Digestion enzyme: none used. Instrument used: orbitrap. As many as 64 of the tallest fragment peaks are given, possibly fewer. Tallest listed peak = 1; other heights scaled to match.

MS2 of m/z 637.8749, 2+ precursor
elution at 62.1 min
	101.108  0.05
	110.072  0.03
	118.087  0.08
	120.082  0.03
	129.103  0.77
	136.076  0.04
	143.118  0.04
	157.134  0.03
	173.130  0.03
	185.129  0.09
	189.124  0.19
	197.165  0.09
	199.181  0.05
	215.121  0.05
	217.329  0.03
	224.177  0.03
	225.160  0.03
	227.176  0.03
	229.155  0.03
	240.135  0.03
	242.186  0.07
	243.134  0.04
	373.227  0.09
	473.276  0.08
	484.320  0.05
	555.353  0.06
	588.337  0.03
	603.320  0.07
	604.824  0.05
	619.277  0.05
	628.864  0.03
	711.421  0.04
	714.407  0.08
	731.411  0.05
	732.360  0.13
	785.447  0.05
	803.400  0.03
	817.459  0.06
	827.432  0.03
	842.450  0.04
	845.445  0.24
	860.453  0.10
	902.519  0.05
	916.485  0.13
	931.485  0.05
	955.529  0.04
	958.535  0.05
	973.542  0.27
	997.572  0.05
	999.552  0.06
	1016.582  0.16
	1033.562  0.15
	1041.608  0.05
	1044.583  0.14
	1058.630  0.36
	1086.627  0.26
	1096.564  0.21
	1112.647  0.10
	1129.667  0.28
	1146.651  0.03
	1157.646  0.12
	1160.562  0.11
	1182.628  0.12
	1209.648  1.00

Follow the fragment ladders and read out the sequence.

The precursor at m/z 637.8749 with charge 2+ has a neutral mass of 1273.735 Da.

y ions: C-terminus first, starting mass water plus a proton (19.018):
y1 118.087: +99.069 = V
y2 189.124: +71.037 = A
y? 902.519: +713.395 = residues not identified by this step
y? 1033.562: +131.043 = M
y? 1146.651: +113.089 = L/I
MH+ - last y ion: 128.09 = K

The b ladder begins at 1.007 (a proton) and is read from the N-terminus:
b2 242.186: +241.179 = perhaps K + L/I (order unknown)
b3 373.227: +131.041 = M
b5 603.320: +230.093 = perhaps E + T, or M + V (order unknown)
b6 731.411: +128.091 = K
b7 860.453: +129.042 = E
b8 973.542: +113.089 = L/I
b9 1086.627: +113.085 = L/I
b10 1157.646: +71.019 = A
Delta mass, final b ion to full peptide (MH+ minus water): 99.09 = V

From these steps alone: KLM<230.093>KELLAV. I and L are not distinguished.

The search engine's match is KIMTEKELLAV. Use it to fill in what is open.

230.093: TE, 230.090 by calculation
Peptide mass: 1273.732 Da (calculated).

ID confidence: 0.99
Fragment assignments:
101.108  a1
118.087  y1
189.124  y2
224.177  b2-H2O
225.160  b2-NH3
242.186  b2
373.227  b3
603.320  b5
628.864  precursor-H2O++
731.411  b6
842.450  b7-H2O
860.453  b7
902.519  y8
955.529  b8-H2O
973.542  b8
1033.562  y9
1058.630  a9
1086.627  b9
1129.667  a10
1146.651  y10
1157.646  b10